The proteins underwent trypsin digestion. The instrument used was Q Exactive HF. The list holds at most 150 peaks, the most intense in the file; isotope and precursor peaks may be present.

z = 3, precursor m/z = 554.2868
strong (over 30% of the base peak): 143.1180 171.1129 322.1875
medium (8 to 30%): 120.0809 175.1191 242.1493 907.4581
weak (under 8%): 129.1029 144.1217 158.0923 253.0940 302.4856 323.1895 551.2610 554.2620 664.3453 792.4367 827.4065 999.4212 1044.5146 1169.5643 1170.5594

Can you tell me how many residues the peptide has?
The peptide is 14 residues long.

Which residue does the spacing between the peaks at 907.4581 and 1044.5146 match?
The gap equals 137.0565 and corresponds to histidine (H), which has a residue mass of 137.0589.

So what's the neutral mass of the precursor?
The expression (m/z − 1.00728) × 3 evaluates to 1659.839 Da.

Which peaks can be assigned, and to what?
175.1191 y1, 322.1875 y2, 551.2610 y4, 664.3453 y5, 792.4367 y6, 907.4581 y7, 1044.5146 y8, 171.1129 b2, 242.1493 b3, 158.0923 y1-NH3, 143.1180 a2, 253.0940 int. HD, 120.0809 Imm-F, 144.1217 a2 isotope, 323.1895 y2 isotope

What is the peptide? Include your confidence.
AVAVFEHDKINDFR (prob. 99%)

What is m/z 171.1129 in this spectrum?
m/z 171.1129 = b2; the first 2 residues (AV), charge 1+.

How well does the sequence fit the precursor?
The error is +1.0 ppm relative to the theoretical m/z of 554.2862.

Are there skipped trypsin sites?
It contains 1, located after K9.

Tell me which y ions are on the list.
y1, y2, y4, y5, y6, y7 and y8.